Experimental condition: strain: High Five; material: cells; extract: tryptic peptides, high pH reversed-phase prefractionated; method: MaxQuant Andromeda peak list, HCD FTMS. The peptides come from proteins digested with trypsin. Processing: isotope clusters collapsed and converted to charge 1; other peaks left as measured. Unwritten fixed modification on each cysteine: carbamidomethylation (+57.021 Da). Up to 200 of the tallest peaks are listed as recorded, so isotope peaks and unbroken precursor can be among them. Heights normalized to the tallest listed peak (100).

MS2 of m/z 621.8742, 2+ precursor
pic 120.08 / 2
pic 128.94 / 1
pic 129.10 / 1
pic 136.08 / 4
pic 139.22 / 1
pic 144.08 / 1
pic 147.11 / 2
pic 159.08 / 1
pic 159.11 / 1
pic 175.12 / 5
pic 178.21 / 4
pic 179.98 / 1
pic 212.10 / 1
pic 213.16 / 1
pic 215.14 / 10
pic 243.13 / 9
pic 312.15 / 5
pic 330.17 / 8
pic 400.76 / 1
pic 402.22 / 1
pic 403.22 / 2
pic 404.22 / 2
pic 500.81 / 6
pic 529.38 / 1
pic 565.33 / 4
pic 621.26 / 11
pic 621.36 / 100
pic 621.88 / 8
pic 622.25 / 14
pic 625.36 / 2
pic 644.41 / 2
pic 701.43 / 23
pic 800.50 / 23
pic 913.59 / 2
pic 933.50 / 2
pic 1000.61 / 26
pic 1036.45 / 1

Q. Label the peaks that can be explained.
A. 175.12: y1+; 213.16: LV internal; 215.14: a2+; 243.13: b2+; 312.15: b3-H2O+; 330.17: b3+; 400.76: y7++; 500.81: y9++; 529.38: y4+; 565.33: y10++; 644.41: y5+; 701.43: y6+; 800.50: y7+; 913.59: y8+; 1000.61: y9+

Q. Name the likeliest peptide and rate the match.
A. LESLVGDLIKR
How sure: 99%
Close rivals: nothing close

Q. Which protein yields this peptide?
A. Heat shock 70 kDa protein cognate 5 (LOC118278928, A0A5Q0TYX6, Spodoptera frugiperda), residues 358 to 368 (not unique: other genes encoding it, 4).

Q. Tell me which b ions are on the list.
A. b2 and b3.

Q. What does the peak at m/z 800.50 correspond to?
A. m/z 800.50 is labelled y7+, which refers to the last 7 residues (VGDLIKR), charge 1+.